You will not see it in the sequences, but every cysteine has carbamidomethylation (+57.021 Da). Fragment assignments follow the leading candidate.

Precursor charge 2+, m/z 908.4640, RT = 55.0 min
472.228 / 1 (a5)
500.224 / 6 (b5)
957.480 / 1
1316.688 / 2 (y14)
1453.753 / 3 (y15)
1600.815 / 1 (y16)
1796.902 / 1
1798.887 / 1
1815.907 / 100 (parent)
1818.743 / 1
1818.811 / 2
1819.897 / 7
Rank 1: SAGFHPSGAVLAVGTMTGR
Reliability: 0.60
Measured neutral mass: 1814.913 Da

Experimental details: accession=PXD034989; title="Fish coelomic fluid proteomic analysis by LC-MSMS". The proteins underwent trypsin digestion. The instrument used was timsTOF Pro.